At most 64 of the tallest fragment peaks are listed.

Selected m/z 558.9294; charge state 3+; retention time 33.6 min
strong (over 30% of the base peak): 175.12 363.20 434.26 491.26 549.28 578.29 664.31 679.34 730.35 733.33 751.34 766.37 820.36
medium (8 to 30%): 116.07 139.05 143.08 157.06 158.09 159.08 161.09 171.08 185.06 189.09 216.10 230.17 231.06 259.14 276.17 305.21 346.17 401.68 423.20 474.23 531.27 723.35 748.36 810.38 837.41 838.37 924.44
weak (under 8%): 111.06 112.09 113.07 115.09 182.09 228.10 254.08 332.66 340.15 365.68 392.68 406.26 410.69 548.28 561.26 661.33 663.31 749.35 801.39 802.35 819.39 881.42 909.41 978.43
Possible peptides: {"(+304.21)-EDDSSASTSQSTR": "99%"}
Chemical formula: C58[13C]7H108N18[15N]2O31 | Calculated monoisotopic mass: 1673.7665 Da | Precursor error: -0.1 ppm | Explained intensity: 83% | Bonds covered: 12 of 12 | Organism: Homo sapiens | Order not fixed by the main ion series: none
Marked peaks: 664.31 b3, 766.37 y7, 578.29 y5, 549.28 b2, 820.36 b5-H2O, 679.34 y6, 733.33 b4-H2O, 434.26 b1, 751.34 b4, 175.12 y1, 491.26 y4, 363.20 y3, 837.41 y8, 838.37 b5, 171.08 internal ST-H2O, 189.09 internal ST, 161.09 internal ST-CO, 159.08 internal SA, 810.38 a5, 474.23 y4-NH3, 216.10 internal SQ, 531.27 b2-H2O, 276.17 y2, 158.09 y1-NH3, 305.21 whole tag, 259.14 y2-NH3, 748.36 y7-H2O, 231.06 internal DD, 346.17 y3-NH3, 924.44 y9, 723.35 a4, 909.41 b6, 978.43 b7-H2O, 112.09 immonium R-NH3, 561.26 y5-NH3, 661.33 y6-H2O, 819.39 y8-H2O, 749.35 y7-NH3, 881.42 a6, 406.26 a1

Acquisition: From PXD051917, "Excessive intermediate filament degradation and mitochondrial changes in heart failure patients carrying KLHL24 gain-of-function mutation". Sample source (organism): Homo sapiens. The study asks how a gain-of-function mutation in the ubiquitin ligase adaptor KLHL24 causes heart failure. It compares patient-derived induced pluripotent stem cell cardiomyocytes carrying the mutation with gene-repaired isogenic controls by TMT proteomics, and patient left ventricle tissue with control tissue by label-free proteomics. The protease here was trypsin. Instrument used: Orbitrap Exploris 480. Fragmentation used: HCD.